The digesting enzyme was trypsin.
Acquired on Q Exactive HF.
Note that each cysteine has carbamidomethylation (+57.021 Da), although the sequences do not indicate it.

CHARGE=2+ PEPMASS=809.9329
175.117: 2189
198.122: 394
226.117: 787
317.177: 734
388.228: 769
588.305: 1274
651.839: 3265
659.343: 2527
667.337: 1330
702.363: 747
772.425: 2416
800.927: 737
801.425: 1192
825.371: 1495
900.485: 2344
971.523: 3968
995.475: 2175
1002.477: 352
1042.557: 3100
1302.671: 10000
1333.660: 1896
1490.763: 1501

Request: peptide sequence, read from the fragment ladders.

The precursor has m/z 809.9329 and charge 2+, which gives a neutral mass of 1617.851 Da.

For the y series, read from the C-terminus and start from water plus a proton (19.018):
y1 175.117: +156.099 = R
y(n) 388.228: +213.111 = maybe G + R, or N + V; order not shown
y(n) 588.305: +200.077 = maybe A + E; order not shown
y(n) 659.343: +71.038 = A
y(n) 772.425: +113.082 = L/I
y(n) 900.485: +128.060 = Q
y(n) 971.523: +71.038 = A
y(n) 1042.557: +71.034 = A
y(n) 1490.763: +448.206 = a stretch of undetermined residues
From the last y ion up to MH+: 128.10 = K

b fragments, read from the N-terminus, starting with one proton (1.007):
b(n) 317.177: +316.170 = a stretch of undetermined residues
b(n) 1302.671: +985.494 = a stretch of undetermined residues
Difference between MH+ less water and the last b ion: 298.18 = a stretch of undetermined residues

Between the cleavages of b 317.177 and y 1490.763, by the precursor mass: 188.07 = maybe G + M, or S + T; order not shown
Between the cleavages of b 317.177 and y 1042.557, by the precursor mass: 260.13 = maybe L/I + M(+15.99), or P + Y; order not shown
Between the cleavages of b 1302.671 and y 388.228, by the precursor mass: 71.03 = A
Between the cleavages of b 1302.671 and y 175.117, by the precursor mass: 142.08 = a gap consistent with A + A

Together the steps give K[gap 188.07][gap 260.13]AAQLA[gap 200.077]A[gap 142.08]R, with each open stretch written as its mass. L is written for L/I.

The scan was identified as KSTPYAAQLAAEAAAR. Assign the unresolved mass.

Gap 188.07 -> ST (188.080)
Gap 260.13 -> PY (260.116)
Gap 200.077 -> AE (200.080)
Gap 142.08 -> AA (142.074)
Whole peptide: calculated 1617.847 Da, measured 1617.851.

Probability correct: 99%
Peak annotations:
* 175.117 = y1
* 388.228 = y4
* 588.305 = y6
* 659.343 = y7
* 772.425 = y8
* 900.485 = y9
* 971.523 = y10
* 1042.557 = y11
* 702.363 = y14 2+
* 1490.763 = y15
* 317.177 = b3
* 1302.671 = b13
* 651.839 = b13 2+
* 198.122 = b2-H2O
* 800.927 = prec-H2O 2+
* 801.425 = prec-H2O 2+ iso1